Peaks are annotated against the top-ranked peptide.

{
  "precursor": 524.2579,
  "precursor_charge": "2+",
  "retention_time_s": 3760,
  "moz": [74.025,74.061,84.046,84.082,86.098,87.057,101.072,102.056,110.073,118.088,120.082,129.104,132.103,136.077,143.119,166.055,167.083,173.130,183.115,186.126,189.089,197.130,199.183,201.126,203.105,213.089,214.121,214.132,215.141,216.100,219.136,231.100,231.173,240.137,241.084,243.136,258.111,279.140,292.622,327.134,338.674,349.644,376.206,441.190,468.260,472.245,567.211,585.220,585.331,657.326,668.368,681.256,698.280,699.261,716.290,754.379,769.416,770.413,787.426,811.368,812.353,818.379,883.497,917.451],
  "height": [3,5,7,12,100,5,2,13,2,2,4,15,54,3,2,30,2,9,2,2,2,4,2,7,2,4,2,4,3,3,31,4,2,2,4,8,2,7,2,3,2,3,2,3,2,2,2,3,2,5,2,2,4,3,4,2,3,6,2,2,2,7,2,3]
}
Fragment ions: 132.103 y1, 219.136 y2, 258.111 b2, 716.290 b6, 201.126 y2-18, 241.084 b2-17, 585.220 b5-17, 698.280 b6-18, 699.261 b6-17, 811.368 b7-18, 812.353 b7-17, 101.072 a1, 216.100 internal NT, 74.061 immonium T, 84.046 immonium E-18, 86.098 immonium L/I, 87.057 immonium N, 102.056 immonium E
Top hit: QEENTNISL, probability 99%
PTMs: none
Molecular formula: C42H70N12O19
Calculated monoisotopic mass: 1046.4880 Da
Precursor mass error: +12.6 ppm
Backbone bonds with an ion: 4 of 8
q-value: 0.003
Species: Homo sapiens
Observed mass: 1046.501 Da
Order not fixed by the main ion series: Q1-E2, E3-N6

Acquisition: Material from Homo sapiens was analysed. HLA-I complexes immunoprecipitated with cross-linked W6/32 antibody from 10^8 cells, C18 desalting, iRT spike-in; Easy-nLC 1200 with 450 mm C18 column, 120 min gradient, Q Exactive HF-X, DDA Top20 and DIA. Experimental condition: strain: HAP1; material: cultured cells; extract: HLA class I immunopeptides (W6/32 immunoprecipitation). No digest: the peptides were measured without adding a protease. Fragmentation method: HCD.